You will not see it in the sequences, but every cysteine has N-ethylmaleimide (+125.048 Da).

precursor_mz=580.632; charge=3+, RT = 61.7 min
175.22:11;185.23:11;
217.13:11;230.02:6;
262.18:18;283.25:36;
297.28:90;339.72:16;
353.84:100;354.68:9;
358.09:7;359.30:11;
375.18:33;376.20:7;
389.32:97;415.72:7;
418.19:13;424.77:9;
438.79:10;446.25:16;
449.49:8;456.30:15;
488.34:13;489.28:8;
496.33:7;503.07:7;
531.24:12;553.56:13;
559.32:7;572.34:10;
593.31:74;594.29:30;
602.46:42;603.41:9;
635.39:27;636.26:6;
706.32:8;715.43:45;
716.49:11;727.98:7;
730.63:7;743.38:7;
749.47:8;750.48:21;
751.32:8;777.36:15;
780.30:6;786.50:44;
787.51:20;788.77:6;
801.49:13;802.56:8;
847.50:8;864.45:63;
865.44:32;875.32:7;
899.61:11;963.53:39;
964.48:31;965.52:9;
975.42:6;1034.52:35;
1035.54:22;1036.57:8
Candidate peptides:
1) [Acetyl]-RGEAHLAVNDFELAR (0.75)
Observed mass: 1738.874 Da
Interpreted peaks: 175.22 -> y1; 297.28 -> b5(2+); 353.84 -> b6(2+); 359.30 -> y3; 389.32 -> b7(2+); 438.79 -> b8(2+); 456.30 -> b4; 488.34 -> y4; 553.56 -> b10(2+); 593.31 -> b5; 594.29 -> b5 13C; 635.39 -> y5; 636.26 -> y5 13C; 706.32 -> b6; 750.48 -> y6; 751.32 -> y6 13C; 777.36 -> b7; 847.50 -> y7-NH3; 864.45 -> y7; 865.44 -> y7 13C; 963.53 -> y8; 1034.52 -> y9; 1035.54 -> y9 13C

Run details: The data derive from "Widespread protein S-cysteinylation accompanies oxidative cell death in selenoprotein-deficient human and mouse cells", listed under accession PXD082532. Species listed for the study: Homo sapiens and Mus musculus. In situ TCA precipitation, lysis with NEM thiol blocking, acetone re-precipitation, in-gel trypsin digestion; C18 nanoLC 130-min gradient, Orbitrap Fusion Lumos with FAIMS (-40/-55/-70 V), DDA with HCD and ion-trap MS2. The sample: extract: in-gel tryptic digest. Digestion enzyme: trypsin. Spectra were acquired by HCD fragmentation; the instrument was Orbitrap Fusion Lumos. The fragment scans are low resolution (about ±0.5 m/z).